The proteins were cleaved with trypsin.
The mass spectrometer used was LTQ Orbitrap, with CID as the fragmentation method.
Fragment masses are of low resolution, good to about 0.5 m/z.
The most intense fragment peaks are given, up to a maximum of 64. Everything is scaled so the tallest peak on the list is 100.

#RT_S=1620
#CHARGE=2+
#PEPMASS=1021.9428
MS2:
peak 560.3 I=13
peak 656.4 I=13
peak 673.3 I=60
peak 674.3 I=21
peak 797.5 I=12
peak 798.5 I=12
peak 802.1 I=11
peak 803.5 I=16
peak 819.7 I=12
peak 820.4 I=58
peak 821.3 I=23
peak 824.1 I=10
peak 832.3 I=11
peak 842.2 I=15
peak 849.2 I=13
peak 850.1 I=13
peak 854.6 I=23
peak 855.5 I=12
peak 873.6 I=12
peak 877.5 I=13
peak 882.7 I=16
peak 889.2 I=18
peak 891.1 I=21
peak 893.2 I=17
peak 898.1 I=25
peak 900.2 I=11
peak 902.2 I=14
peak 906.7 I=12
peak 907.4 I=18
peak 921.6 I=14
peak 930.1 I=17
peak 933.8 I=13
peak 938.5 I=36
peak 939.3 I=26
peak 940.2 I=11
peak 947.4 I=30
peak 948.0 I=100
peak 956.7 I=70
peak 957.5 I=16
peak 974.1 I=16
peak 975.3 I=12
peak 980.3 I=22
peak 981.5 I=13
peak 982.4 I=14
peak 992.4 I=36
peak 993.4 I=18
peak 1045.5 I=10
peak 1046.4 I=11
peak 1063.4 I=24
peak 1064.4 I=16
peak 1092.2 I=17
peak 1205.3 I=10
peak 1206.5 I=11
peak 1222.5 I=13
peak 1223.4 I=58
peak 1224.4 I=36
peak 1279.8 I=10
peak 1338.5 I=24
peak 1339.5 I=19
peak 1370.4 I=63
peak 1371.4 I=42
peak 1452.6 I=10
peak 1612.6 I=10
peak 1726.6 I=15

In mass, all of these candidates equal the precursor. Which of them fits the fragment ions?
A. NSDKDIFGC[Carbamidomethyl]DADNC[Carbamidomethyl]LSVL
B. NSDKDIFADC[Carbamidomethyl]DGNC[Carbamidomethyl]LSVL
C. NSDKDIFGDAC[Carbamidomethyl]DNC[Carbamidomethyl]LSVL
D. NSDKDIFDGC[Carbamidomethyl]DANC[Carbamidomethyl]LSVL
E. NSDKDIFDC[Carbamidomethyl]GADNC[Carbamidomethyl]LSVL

Candidate C: NSDKDIFGDAC[Carbamidomethyl]DNC[Carbamidomethyl]LSVL. b and y ions with a match: 14 for A, 14 for B, 16 for C, 14 for D and 14 for E.

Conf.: secure, 99%
Ion assignments:
| m/z | ion |
|---|---|
| 560.3 | b5 |
| 673.3 | b6 |
| 674.3 | b6 isotope |
| 802.1 | b7-H2O or y7-H2O |
| 820.4 | y7 or b7 |
| 849.2 | a8 |
| 877.5 | b8 |
| 921.6 | y16++ |
| 956.7 | b17++ |
| 980.3 | y8 |
| 992.4 | b9 |
| 993.4 | b9 isotope |
| 1045.5 | b10-H2O |
| 1046.4 | b10-NH3 |
| 1063.4 | b10 |
| 1064.4 | b10 isotope |
| 1205.3 | b11-H2O or y11-H2O |
| 1206.5 | b11-NH3 or y11-NH3 |
| 1223.4 | y11 |
| 1224.4 | y11 isotope |
| 1338.5 | b12 |
| 1339.5 | b12 isotope |
| 1370.4 | y12 |
| 1371.4 | y12 isotope |
| 1452.6 | b13 |
| 1612.6 | b14 |
| 1726.6 | y15 |